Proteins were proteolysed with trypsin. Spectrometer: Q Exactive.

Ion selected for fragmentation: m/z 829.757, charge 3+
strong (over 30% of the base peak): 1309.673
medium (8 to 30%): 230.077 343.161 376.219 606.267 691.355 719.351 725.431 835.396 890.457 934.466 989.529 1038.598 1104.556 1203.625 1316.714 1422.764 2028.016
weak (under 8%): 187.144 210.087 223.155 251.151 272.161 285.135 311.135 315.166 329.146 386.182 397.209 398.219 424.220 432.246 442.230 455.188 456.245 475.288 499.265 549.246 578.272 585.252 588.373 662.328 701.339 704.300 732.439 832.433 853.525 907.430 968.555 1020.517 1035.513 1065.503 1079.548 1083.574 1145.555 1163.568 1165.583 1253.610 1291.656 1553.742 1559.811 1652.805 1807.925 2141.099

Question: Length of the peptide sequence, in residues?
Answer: The peptide has 22 residues.

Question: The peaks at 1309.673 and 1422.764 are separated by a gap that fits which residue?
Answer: The separation is 113.091, consistent with leucine or isoleucine (L/I) at residue mass 113.084.

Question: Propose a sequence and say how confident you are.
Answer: GTSTLGYTFHIPEDDKHIVTQK (prob. 0.99)

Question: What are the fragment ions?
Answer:
mz,ion
1309.67,y11+
2028.02,y17+
1422.76,y12+
725.43,y6+
376.22,y3+
475.29,y4+
2141.10,y18+
386.18,int TFH
853.53,y7+
329.15,b4-H2O+
588.37,y5+
1807.93,y15+
968.56,y8+
1291.66,y11-H2O+
398.22,int FHI
1083.57,y9+
549.25,int YTFH
442.23,b5-H2O+
1559.81,y13+
1065.50,b10+
585.25,int PEDDK
272.16,int TLG
499.27,int TFHI

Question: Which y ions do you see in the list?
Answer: y3, y4, y5, y6, y7, y8, y9, y11, y12, y13, y15, y17 and y18.